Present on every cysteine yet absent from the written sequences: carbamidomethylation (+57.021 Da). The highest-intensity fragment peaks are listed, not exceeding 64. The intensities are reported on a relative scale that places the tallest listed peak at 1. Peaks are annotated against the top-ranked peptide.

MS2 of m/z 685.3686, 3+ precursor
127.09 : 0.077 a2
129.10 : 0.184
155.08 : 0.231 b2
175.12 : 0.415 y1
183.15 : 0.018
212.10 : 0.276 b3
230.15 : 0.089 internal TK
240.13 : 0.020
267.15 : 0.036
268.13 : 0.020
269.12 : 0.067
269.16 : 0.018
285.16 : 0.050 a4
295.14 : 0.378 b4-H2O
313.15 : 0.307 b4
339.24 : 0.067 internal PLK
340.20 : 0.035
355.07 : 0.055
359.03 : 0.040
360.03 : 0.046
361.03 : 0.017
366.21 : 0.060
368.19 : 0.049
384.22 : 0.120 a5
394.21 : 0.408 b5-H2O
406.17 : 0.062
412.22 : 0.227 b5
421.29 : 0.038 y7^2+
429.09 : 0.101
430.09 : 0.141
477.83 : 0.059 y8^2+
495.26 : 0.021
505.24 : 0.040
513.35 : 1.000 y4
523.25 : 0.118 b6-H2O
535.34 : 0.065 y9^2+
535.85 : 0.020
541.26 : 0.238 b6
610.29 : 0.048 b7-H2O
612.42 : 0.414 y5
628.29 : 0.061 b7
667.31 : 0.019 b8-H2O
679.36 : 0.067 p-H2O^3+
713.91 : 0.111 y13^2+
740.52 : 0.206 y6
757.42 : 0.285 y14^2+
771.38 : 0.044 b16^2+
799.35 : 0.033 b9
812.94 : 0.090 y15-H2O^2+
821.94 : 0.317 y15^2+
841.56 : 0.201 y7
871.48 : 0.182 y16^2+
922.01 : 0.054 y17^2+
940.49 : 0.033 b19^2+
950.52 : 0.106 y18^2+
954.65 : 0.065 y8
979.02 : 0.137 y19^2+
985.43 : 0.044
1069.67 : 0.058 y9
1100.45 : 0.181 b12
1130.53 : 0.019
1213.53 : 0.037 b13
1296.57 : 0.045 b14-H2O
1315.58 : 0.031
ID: PGGTVESGNGEDLTKVPLKR (high, 99%)
Elemental formula: C87H148N26O31 | Calculated monoisotopic mass: 2053.0804 Da | Intensity explained: 86% | Bonds covered: 15 of 19 | From protein: Lariat debranching enzyme (DBR1, Q9UK59) | Neutral mass: 2053.084 Da | Order not shown by the fragments: G8-N9, G10-E11, P17-K19

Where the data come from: The sample was prepared from Homo sapiens. Peptides were produced with trypsin as the protease. Which fragmentation method? HCD.